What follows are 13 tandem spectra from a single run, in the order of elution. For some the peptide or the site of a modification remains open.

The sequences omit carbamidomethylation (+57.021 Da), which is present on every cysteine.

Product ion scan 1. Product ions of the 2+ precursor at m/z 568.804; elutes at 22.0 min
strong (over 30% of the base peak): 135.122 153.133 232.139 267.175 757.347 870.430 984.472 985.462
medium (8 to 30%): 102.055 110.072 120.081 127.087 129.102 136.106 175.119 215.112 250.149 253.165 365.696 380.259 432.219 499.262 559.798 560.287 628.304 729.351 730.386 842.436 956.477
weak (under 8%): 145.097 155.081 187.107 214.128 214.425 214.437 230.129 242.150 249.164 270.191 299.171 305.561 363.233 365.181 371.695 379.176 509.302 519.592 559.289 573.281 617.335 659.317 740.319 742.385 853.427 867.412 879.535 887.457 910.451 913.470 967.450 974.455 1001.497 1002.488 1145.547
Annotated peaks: [(135.122, "y1-H2O"), (870.430, "b8"), (232.139, "b2-H2O"), (153.133, "y1"), (267.175, "y2"), (985.462, "y9-NH3"), (984.472, "b9"), (136.106, "y1-NH3"), (842.436, "a8"), (250.149, "b2"), (560.287, "precursor-NH3++"), (559.798, "precursor-H2O++"), (956.477, "a9"), (1002.488, "y9"), (249.164, "y2-H2O"), (887.457, "y8"), (967.450, "b9-NH3")]
Candidate: K[+6.0201]DVDAAYTNK[+6.0201]
Confidence in the match: 0.25
Measured neutral mass: 1135.593 Da

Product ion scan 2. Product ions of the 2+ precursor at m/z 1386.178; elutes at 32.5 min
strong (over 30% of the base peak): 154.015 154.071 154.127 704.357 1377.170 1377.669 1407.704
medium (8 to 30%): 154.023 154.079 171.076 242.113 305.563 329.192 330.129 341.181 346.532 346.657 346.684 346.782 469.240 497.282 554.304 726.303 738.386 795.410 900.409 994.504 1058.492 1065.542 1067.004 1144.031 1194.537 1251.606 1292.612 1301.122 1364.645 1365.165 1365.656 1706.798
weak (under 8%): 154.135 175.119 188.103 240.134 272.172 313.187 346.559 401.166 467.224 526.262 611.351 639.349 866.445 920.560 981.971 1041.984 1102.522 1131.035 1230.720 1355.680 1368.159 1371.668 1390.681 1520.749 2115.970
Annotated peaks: [(1377.669, "precursor-NH3++"), (704.357, "y16++"), (1407.704, "y16"), (1377.170, "precursor-H2O++"), (1065.542, "y13"), (1365.656, "b17 M+1"), (1364.645, "b17"), (1251.606, "y15"), (1058.492, "y25-NH3++"), (1301.122, "y31++"), (1067.004, "y25++"), (795.410, "y9"), (1292.612, "y31-NH3++"), (242.113, "int. P[+15.9949]GA"), (554.304, "y6"), (171.076, "int. P[+15.9949]G"), (341.181, "b4"), (497.282, "y5"), (329.192, "y3"), (1706.798, "b20"), (738.386, "y8"), (994.504, "y12"), (469.240, "int. P[+15.9949]GAVGA"), (1131.035, "y27++"), (272.172, "y2"), (175.119, "y1"), (639.349, "b8"), (866.445, "y10"), (1102.522, "y26++"), (313.187, "a4"), (1390.681, "y16-NH3"), (2115.970, "y25-NH3"), (981.971, "y23++"), (611.351, "a8"), (467.224, "int. P[+15.9949]GPAGA"), (1520.749, "b18")]
Candidate: GIP[+15.9949]GAVGAP[+15.9949]GPAGASGDRGEAGAAGPSGPAGPR
Confidence in the match: 0.70
Measured neutral mass: 2770.341 Da

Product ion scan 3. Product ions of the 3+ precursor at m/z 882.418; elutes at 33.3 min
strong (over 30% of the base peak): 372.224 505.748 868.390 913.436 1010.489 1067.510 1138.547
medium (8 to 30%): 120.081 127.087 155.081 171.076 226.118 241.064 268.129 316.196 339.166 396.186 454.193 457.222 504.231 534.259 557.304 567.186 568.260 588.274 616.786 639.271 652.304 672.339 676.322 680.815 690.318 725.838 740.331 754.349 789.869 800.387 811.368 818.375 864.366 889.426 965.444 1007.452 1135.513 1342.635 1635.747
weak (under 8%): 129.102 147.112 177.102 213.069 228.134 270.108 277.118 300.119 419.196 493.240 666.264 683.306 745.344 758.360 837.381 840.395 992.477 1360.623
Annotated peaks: [(505.748, "y11++"), (372.224, "y4"), (1067.510, "y12"), (1010.489, "y11"), (913.436, "y10"), (868.390, "b10"), (1138.547, "y13"), (616.786, "b14++"), (754.349, "b17++"), (127.087, "int. PG-CO"), (557.304, "y6"), (740.331, "b8"), (680.815, "b16++"), (457.222, "y10++"), (120.081, "F immonium"), (155.081, "int. PG"), (226.118, "b3"), (889.426, "y20++"), (1135.513, "b13"), (811.368, "b9"), (171.076, "int. P[+15.9949]G"), (789.869, "b18++"), (652.304, "b15++"), (568.260, "b13++"), (1635.747, "b19"), (800.387, "y9"), (818.375, "b19++"), (534.259, "y12++"), (396.186, "int. P[+15.9949]GPAG"), (965.444, "b11"), (454.193, "int. PP[+15.9949]GAD"), (268.129, "int. GPP[+15.9949]"), (1342.635, "y15"), (339.166, "int. AGPP[+15.9949]"), (745.344, "b17-H2O++"), (129.102, "y1-H2O"), (147.112, "y1"), (493.240, "int. PP[+15.9949]GPAG"), (1360.623, "b16"), (270.108, "int. PGD"), (992.477, "y11-H2O"), (840.395, "a10")]
Candidate: GAPGDRGEAGPP[+15.9949]GPAGFAGPP[+15.9949]GADGQPGAK
Confidence in the match: 0.70
Measured neutral mass: 2644.232 Da

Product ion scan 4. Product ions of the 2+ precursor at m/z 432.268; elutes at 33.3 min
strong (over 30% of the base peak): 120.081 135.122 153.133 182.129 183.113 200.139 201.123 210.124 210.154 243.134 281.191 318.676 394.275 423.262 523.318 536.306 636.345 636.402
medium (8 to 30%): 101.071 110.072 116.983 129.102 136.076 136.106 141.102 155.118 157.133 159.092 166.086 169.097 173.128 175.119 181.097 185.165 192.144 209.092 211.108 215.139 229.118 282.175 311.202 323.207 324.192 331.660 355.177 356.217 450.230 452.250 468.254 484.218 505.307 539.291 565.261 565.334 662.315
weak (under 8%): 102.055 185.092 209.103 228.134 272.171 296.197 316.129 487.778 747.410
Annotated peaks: [(210.154, "y2"), (423.262, "precursor-H2O++"), (135.122, "y1-H2O"), (281.191, "y3"), (523.318, "y5"), (394.275, "y4"), (636.402, "y6"), (153.133, "y1"), (200.139, "a2"), (243.134, "int. IE"), (210.124, "b2-H2O"), (452.250, "b4-H2O"), (136.106, "y1-NH3"), (505.307, "y5-H2O"), (192.144, "y2-H2O"), (565.334, "b5-H2O"), (215.139, "int. IE-CO"), (324.192, "b3-NH3"), (356.217, "int. IEL"), (323.207, "b3-H2O"), (101.071, "a1"), (211.108, "b2-NH3"), (228.134, "b2"), (102.055, "E immonium")]
Candidate: QVIELAGK[+6.0201]
Confidence in the match: 0.99
Formula: C32[13C]6H68N10O12
Bond coverage: 6 of 7
Measured neutral mass: 862.521 Da

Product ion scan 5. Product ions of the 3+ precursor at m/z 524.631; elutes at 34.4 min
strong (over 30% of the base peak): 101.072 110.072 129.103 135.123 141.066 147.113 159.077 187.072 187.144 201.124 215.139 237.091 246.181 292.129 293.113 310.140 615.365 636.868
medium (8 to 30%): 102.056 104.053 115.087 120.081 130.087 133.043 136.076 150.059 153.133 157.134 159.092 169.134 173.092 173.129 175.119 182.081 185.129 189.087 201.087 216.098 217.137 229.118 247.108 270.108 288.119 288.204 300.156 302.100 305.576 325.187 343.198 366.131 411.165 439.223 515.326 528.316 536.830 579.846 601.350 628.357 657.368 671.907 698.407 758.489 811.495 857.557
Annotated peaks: [(129.103, "y1-H2O"), (101.072, "Q immonium"), (246.181, "y2"), (187.072, "b2"), (159.077, "a2"), (147.113, "y1"), (636.868, "y11++"), (102.056, "E immonium"), (130.087, "y1-NH3"), (300.156, "b3"), (536.830, "y9++"), (601.350, "y10++"), (628.357, "y11-NH3++"), (758.489, "y6"), (857.557, "y7"), (528.316, "y9-NH3++")]
Candidate: ADIAESQVNKLR[+0.9840]VK
Confidence in the match: 0.95
Formula: C67H118N20O23
Bond coverage: 8 of 13
Measured neutral mass: 1570.871 Da

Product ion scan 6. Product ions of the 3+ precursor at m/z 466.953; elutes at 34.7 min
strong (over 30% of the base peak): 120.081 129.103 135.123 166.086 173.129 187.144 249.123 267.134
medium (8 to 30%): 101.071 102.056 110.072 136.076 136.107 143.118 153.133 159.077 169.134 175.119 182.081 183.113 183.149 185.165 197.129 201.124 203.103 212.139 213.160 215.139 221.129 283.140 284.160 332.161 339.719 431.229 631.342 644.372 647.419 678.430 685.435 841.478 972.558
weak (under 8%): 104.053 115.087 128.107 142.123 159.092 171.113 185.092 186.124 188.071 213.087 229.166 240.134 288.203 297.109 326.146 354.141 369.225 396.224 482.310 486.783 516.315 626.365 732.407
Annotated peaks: [(187.144, "a2"), (135.123, "y1-H2O"), (110.072, "H immonium"), (647.419, "y6"), (215.139, "b2"), (153.133, "y1"), (101.071, "Q immonium"), (283.140, "int. PGQ"), (197.129, "b2-H2O"), (183.149, "y3++"), (136.107, "y1-NH3"), (972.558, "y9"), (486.783, "y9++"), (326.146, "int. TSH"), (396.224, "int. PGQI")]
Candidate: TIVITSHPGQIVK[+6.0201]
Confidence in the match: 0.70
Measured neutral mass: 1397.837 Da

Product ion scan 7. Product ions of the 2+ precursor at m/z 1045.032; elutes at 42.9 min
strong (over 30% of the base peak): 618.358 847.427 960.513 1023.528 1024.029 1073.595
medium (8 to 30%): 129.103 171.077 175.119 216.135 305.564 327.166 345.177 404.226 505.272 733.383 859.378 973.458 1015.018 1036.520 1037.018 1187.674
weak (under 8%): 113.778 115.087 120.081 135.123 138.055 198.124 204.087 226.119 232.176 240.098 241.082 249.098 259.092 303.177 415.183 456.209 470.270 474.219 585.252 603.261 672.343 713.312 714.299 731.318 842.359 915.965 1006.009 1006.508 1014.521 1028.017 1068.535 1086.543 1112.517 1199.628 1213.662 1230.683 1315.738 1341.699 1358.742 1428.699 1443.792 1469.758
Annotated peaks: [(1073.595, "y9"), (847.427, "y7"), (618.358, "y5"), (960.513, "y8"), (1037.018, "precursor-NH3++ M+1"), (175.119, "y1"), (505.272, "y4"), (1036.520, "precursor-NH3++"), (404.226, "y3"), (733.383, "y6"), (345.177, "b3"), (859.378, "b7"), (327.166, "b3-H2O"), (216.135, "b2"), (603.261, "b5"), (731.318, "b6"), (474.219, "b4"), (303.177, "y2"), (1213.662, "y10-NH3"), (585.252, "b5-H2O"), (1230.683, "y10"), (241.082, "int. EE-H2O"), (456.209, "b4-H2O"), (1358.742, "y11"), (259.092, "int. EE"), (198.124, "b2-H2O"), (1112.517, "b9-NH3"), (714.299, "b6-NH3"), (713.312, "b6-H2O"), (842.359, "b7-NH3")]
Candidate: SKEEEQQR[+0.9840]LINDLTTQR
Confidence in the match: 0.90
Formula: C85H145N27O34
Bond coverage: 15 of 16
Measured neutral mass: 2088.049 Da

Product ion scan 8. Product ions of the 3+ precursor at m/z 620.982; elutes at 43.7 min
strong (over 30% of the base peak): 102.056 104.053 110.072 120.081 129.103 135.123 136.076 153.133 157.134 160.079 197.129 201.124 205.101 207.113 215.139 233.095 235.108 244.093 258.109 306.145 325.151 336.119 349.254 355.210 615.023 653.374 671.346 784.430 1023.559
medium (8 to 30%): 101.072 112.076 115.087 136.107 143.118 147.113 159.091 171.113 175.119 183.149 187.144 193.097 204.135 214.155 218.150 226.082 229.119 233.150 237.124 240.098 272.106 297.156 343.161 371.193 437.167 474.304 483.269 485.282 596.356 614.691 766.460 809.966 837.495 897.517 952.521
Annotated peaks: [(653.374, "y6"), (104.053, "M immonium"), (110.072, "H immonium"), (205.101, "a2"), (258.109, "int. ADA"), (1023.559, "y10"), (129.103, "y1-H2O"), (336.119, "int. GYD"), (136.076, "Y immonium"), (201.124, "y2-NH3"), (355.210, "y3"), (233.095, "b2"), (766.460, "y7"), (952.521, "y9"), (371.193, "int. ADAI"), (437.167, "int. TGYD"), (837.495, "y8"), (101.072, "Q immonium"), (483.269, "y4"), (147.113, "y1"), (218.150, "y2"), (596.356, "y5"), (272.106, "b3-H2O")]
Candidate: MTGYDIRADAIGIQHAK isolated at M+1
Confidence in the match: 0.90
Formula: C80H130N24O25S
Bond coverage: 11 of 16
Measured neutral mass: 1859.924 Da (M+1 peak)

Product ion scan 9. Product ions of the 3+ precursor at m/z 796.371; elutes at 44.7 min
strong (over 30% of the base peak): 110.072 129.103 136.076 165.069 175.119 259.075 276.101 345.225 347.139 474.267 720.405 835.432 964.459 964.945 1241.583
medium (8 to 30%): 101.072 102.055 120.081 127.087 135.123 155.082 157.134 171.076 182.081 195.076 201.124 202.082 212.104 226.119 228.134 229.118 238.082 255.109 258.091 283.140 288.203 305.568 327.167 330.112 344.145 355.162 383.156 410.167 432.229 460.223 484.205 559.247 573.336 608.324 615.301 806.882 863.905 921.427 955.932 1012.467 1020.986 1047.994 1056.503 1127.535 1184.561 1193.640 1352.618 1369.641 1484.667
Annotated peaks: [(347.139, "b3"), (276.101, "b2"), (720.405, "y6"), (1241.583, "y11"), (345.225, "y3"), (835.432, "y7"), (175.119, "y1"), (136.076, "Y immonium"), (259.075, "b2-NH3"), (474.267, "y4"), (283.140, "b3-CH4SO"), (120.081, "F immonium"), (1484.667, "y13"), (101.072, "Q immonium"), (573.336, "y5"), (1020.986, "y18++"), (212.104, "b2-CH4SO"), (1056.503, "y19++"), (1184.561, "y10"), (1369.641, "y12"), (201.124, "int. IS"), (229.118, "int. VE"), (1352.618, "y12-NH3"), (1127.535, "y9"), (460.223, "b4"), (955.932, "y17-NH3++"), (258.091, "b2-H2O"), (806.882, "y14++"), (288.203, "y2"), (432.229, "a4"), (863.905, "y15++"), (1047.994, "y19-NH3++"), (1012.467, "y18-NH3++"), (102.055, "E immonium"), (330.112, "b3-NH3"), (202.082, "int. SN")]
Candidate: M[+15.9949]QAISNNKDQGGYEDFVEGLR
Confidence in the match: 0.99
Formula: C100H155N29O37S
Bond coverage: 17 of 20
Measured neutral mass: 2386.091 Da

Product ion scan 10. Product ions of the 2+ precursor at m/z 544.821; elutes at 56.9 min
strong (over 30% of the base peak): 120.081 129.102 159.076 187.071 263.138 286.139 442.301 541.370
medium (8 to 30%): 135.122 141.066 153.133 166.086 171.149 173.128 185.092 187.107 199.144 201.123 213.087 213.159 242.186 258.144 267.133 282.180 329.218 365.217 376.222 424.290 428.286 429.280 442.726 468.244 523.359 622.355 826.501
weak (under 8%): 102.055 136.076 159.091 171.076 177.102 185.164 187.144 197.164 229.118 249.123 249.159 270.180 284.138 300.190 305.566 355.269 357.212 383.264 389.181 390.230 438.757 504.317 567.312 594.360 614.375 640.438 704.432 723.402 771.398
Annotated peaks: [(263.138, "y2"), (187.071, "b2"), (442.301, "int. SIKI"), (286.139, "b3"), (120.081, "F immonium"), (159.076, "a2"), (166.086, "y1"), (329.218, "int. SIK"), (282.180, "int. VSI-H2O"), (428.286, "int. VSIK"), (258.144, "a3"), (376.222, "y3"), (826.501, "b8"), (355.269, "int. IKI"), (300.190, "int. VSI"), (504.317, "y4"), (704.432, "y6"), (357.212, "b7++"), (102.055, "E immonium"), (567.312, "b6-H2O")]
Candidate: GEVVSIKIPF
Confidence in the match: 0.99
Formula: C52H85N11O14
Bond coverage: 7 of 9
Measured neutral mass: 1087.627 Da

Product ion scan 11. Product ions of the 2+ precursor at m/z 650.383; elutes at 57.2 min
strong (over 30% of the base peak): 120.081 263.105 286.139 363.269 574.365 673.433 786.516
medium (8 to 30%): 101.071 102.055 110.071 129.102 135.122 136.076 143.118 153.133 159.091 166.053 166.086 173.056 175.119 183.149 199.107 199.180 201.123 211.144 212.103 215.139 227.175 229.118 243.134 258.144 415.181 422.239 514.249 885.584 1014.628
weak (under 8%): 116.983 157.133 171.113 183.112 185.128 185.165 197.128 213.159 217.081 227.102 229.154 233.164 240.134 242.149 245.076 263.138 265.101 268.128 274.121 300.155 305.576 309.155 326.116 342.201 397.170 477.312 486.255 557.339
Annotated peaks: [(574.365, "y5"), (363.269, "y3"), (286.139, "b3"), (786.516, "y7"), (673.433, "y6"), (415.181, "b4"), (885.584, "y8"), (211.144, "int. PI"), (135.122, "y1-H2O"), (243.134, "int. LE"), (258.144, "a3"), (212.103, "int. PN"), (201.123, "int. EV-CO"), (183.149, "int. PI-CO"), (1014.628, "y9"), (422.239, "int. PNPI"), (153.133, "y1"), (514.249, "b5"), (229.118, "int. EV"), (102.055, "E immonium"), (215.139, "int. LE-CO"), (173.056, "b2"), (143.118, "int. GL-CO"), (171.113, "int. GL"), (309.155, "int. PNP"), (342.201, "int. LEV"), (185.165, "int. VI-CO"), (557.339, "y5-NH3"), (213.159, "int. VI"), (300.155, "int. GLE"), (477.312, "y4"), (397.170, "b4-H2O"), (486.255, "a5"), (197.128, "int. VP"), (268.128, "b3-H2O")]
Candidate: DGLEVIVPNPIK[+6.0201]
Confidence in the match: 0.99
Formula: C53[13C]6H100N14O18
Bond coverage: 9 of 11
Measured neutral mass: 1298.751 Da

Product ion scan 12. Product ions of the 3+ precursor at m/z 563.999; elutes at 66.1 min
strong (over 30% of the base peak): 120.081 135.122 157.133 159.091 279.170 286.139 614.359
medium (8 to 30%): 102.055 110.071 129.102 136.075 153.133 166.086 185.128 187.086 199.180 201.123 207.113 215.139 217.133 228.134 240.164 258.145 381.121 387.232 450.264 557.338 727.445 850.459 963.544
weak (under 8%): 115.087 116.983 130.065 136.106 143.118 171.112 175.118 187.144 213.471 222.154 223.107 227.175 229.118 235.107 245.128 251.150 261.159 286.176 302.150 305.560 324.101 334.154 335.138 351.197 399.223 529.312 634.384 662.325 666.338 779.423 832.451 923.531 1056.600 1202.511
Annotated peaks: [(614.359, "y6"), (279.170, "y5++"), (157.133, "a2"), (135.122, "y1-H2O"), (120.081, "F immonium"), (850.459, "b8"), (387.232, "y3"), (240.164, "y2"), (185.128, "b2"), (727.445, "y7"), (153.133, "y1"), (201.123, "int. VT"), (228.134, "int. LGG"), (963.544, "b9"), (207.113, "int. FS-CO"), (215.139, "int. LT"), (199.180, "int. LL-CO"), (557.338, "y5"), (450.264, "int. TDK[+6.0201]V"), (1056.600, "y10"), (171.112, "int. LG"), (399.223, "int. DLLG"), (227.175, "int. LL"), (235.107, "int. FS"), (187.144, "int. LT-CO"), (832.451, "b8-H2O"), (229.118, "int. DL"), (261.159, "int. LF"), (634.384, "b6"), (351.197, "int. TDK[+6.0201]"), (222.154, "y2-H2O"), (143.118, "int. LG-CO"), (286.176, "b3"), (136.106, "y1-NH3")]
Candidate: ALTDK[+6.0201]VTDLLGGLFSK[+6.0201]
Confidence in the match: 0.99
Formula: C64[13C]12H128N18O24
Bond coverage: 10 of 15
Measured neutral mass: 1688.975 Da

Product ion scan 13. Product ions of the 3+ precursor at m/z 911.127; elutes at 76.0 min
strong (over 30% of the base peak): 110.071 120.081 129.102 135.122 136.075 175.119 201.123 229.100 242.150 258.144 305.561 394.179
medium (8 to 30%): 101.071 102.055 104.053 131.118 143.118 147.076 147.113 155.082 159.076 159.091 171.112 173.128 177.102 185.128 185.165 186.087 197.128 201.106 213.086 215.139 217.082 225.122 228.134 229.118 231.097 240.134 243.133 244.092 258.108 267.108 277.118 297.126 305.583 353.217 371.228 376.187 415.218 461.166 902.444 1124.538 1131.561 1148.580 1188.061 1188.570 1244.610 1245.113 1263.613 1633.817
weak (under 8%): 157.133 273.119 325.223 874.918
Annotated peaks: [(120.081, "F immonium"), (110.071, "H immonium"), (258.144, "b3"), (175.119, "y1"), (171.112, "b2"), (240.134, "b3-H2O"), (101.071, "Q immonium"), (353.217, "b4-H2O"), (143.118, "a2"), (902.444, "y7"), (1148.580, "y9"), (244.092, "int. GGE"), (376.187, "int. LDF"), (102.055, "E immonium"), (371.228, "b4"), (1263.613, "y10")]
Candidate: GLSLVGGESAN[+0.9840]IGQALDFVVENHFTR
Confidence in the match: 0.50
Alternatives: GLSLVGGESANIGQ[+0.9840]ALDFVVENHFTR, probability 0.35
The fragments leave the site open.
Measured neutral mass: 2730.359 Da

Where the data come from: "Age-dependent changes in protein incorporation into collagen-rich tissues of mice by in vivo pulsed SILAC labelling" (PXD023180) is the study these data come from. The biological material was derived from Mus musculus. Experimental condition: treatment: pulsed SILAC heavy lysine diet. Cleaved with trypsin. Tandem mass spectra were obtained by HCD.